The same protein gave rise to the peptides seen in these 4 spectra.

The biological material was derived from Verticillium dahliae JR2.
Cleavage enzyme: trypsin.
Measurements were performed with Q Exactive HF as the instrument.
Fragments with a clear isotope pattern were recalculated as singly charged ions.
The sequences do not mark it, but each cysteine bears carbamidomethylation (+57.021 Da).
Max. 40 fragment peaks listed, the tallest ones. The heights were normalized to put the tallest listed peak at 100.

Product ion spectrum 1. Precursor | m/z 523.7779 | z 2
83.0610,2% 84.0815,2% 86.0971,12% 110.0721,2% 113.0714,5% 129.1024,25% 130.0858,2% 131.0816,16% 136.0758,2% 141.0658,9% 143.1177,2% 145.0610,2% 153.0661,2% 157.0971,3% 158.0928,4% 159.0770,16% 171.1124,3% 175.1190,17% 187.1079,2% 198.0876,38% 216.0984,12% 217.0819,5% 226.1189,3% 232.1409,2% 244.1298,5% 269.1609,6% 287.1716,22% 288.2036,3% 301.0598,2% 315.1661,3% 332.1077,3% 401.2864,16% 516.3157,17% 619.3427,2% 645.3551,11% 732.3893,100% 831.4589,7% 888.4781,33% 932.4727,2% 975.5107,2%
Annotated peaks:
175.1190	y1 +R
288.2036	y2 +I
401.2864	y3 +L
516.3157	y4 +D
645.3551	y5 +E
732.3893	y6 +S
831.4589	y7 +V
888.4781	y8 +G
975.5107	y9 +S
159.0770	b2 +AS
216.0984	b3 +G
315.1661	b4 +V
158.0928	y1-NH3
141.0658	b2-H2O
198.0876	b3-H2O
131.0816	a2
287.1716	a4
129.1024	internal GV-CO
145.0610	internal SG
157.0971	internal GV
187.1079	internal VS
217.0819	internal SE
226.1189	internal SGV-H2O
244.1298	internal SGV
332.1077	internal SED
86.0971	L/I immonium
Proposed peptide: ASGVSEDLIR (confidence 99%)

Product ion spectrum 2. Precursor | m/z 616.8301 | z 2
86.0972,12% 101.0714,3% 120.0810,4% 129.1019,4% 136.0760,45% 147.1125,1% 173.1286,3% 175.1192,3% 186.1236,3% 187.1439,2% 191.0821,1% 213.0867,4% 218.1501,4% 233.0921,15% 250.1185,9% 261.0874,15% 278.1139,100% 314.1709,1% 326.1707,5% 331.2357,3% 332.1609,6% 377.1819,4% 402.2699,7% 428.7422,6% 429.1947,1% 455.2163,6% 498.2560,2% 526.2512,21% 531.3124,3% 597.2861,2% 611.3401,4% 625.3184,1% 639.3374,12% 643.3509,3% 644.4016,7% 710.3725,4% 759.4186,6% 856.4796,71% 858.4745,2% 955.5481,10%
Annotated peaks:
147.1125	y1 +K
218.1501	y2 +A
331.2357	y3 +I
402.2699	y4 +A
531.3124	y5 +E
644.4016	y6 +L
759.4186	y7 +D
856.4796	y8 +P
428.7422	y8^2
955.5481	y9 +V
278.1139	b2 +YN
377.1819	b3 +V
129.1019	y1-H2O
261.0874	b2-NH3
250.1185	a2
213.0867	internal PD
314.1709	internal LEA
326.1707	internal PDL
429.1947	internal DLEA
455.2163	internal PDLE
526.2512	internal PDLEA
639.3374	internal PDLEAI
86.0972	L/I immonium
136.0760	Y immonium
Proposed peptide: YNVPDLEAIAK (confidence 99%)

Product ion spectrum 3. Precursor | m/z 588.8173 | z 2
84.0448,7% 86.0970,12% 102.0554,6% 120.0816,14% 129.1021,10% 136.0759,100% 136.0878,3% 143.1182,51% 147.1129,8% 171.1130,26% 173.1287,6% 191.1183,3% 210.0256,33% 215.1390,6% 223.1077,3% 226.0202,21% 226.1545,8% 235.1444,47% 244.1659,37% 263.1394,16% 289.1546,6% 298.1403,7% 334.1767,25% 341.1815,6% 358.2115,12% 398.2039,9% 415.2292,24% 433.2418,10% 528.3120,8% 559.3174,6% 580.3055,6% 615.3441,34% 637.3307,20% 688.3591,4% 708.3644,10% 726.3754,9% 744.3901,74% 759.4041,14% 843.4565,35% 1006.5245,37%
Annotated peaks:
147.1129	y1 +K
244.1659	y2 +P
358.2115	y3 +N
415.2292	y4 +G
528.3120	y5 +I
615.3441	y6 +S
744.3901	y7 +E
843.4565	y8 +V
1006.5245	y9 +Y
171.1130	b2 +AV
334.1767	b3 +Y
433.2418	b4 +V
129.1021	y1-H2O
226.1545	y2-H2O
341.1815	y3-NH3
398.2039	y4-NH3
726.3754	y7-H2O
143.1182	a2
580.3055	precursor-NH3^2
235.1444	internal VY-CO
263.1394	internal VY
84.0448	E-H2O immonium
86.0970	L/I immonium
102.0554	E immonium
136.0759	Y immonium
Proposed peptide: AVYVESIGNPK (confidence 99%)

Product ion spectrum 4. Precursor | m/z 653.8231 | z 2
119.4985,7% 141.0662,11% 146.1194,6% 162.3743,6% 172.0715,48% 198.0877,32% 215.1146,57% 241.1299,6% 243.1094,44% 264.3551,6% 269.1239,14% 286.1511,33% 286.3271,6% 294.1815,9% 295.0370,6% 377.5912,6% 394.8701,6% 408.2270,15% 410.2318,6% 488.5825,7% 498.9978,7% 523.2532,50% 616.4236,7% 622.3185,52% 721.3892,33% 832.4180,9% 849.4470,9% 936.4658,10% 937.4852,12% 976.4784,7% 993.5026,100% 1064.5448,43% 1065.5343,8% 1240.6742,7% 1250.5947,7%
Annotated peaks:
294.1815	y2 +FK
408.2270	y3 +N
523.2532	y4 +D
622.3185	y5 +V
721.3892	y6 +V
849.4470	y7 +Q
993.5026	y9 +GS
1064.5448	y10 +A
172.0715	b3 +GGG
243.1094	b4 +A
832.4180	y7-NH3
976.4784	y9-NH3
215.1146	a4
Proposed peptide: GGGAAGSQVVDNFK (confidence 99%)

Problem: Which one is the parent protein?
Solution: O-acetylhomoserine aminocarboxypropyltransferase (BJF96_g5027, A0A2J8F474).

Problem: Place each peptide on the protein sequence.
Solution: AVYVESIGNPK (152-162), YNVPDLEAIAK (163-173), GGGAAGSQVVDNFK (353-366), ASGVSEDLIR (399-408).

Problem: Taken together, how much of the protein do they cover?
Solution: 46 of 458 amino acid residues (10%).